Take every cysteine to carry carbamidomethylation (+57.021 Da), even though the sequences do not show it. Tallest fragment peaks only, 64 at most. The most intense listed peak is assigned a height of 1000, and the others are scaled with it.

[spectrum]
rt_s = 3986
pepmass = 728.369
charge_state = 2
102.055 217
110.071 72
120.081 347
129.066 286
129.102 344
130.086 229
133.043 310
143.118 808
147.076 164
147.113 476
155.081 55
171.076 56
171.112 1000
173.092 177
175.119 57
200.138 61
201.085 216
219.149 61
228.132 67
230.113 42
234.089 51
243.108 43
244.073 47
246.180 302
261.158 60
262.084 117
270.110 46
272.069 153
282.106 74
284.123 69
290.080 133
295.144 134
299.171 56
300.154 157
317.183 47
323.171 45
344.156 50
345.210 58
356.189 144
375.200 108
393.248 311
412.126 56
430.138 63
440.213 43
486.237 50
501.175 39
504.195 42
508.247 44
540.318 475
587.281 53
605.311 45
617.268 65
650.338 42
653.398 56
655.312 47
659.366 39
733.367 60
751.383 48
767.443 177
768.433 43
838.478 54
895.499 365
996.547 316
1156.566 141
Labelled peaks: 102.055 = imm. E, 120.081 = imm. F, 129.066 = GA internal, 129.102 = y1-H2O, 130.086 = y1-NH3, 133.043 = imm. C(cam), 143.118 = a2, 147.113 = y1, 171.112 = b2, 173.092 = AE-CO internal, 200.138 = NI-CO internal, 201.085 = AE internal, 228.132 = NI internal, 230.113 = TGA internal, 234.089 = CT-CO internal, 243.108 = GAN internal, 244.073 = CT-H2O internal, 246.180 = y2, 261.158 = IF internal, 262.084 = CT internal, 272.069 = EC-H2O internal, 290.080 = EC internal, 295.144 = FF internal, 299.171 = ANI internal, 300.154 = b3, 344.156 = TGAN internal, 356.189 = GANI internal, 375.200 = NIF internal, 393.248 = y3, 540.318 = y4, 653.398 = y5, 767.443 = y6, 838.478 = y7, 895.499 = y8, 996.547 = y9
Sequences that fit:
1) VAECTGANIFFVK 0.99
PTMs: only the fixed ones
Elemental formula: C66H102N16O19S
Calculated monoisotopic mass: 1454.7228 Da
Share of listed intensity explained: 82%
From protein: Branched-chain-amino-acid aminotransferase (ilvE, A0A1I7MYP2)

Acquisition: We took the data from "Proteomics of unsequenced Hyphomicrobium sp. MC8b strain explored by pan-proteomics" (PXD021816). The sample derives from Hyphomicrobium sp. MC8b. Recorded for this sample: strain: MC8b; material: cells; medium: mineral minimal medium; time: exponential phase; genome: PRJEB40967. For digestion, trypsin was used. Mass spectrometer used: Q Exactive HF.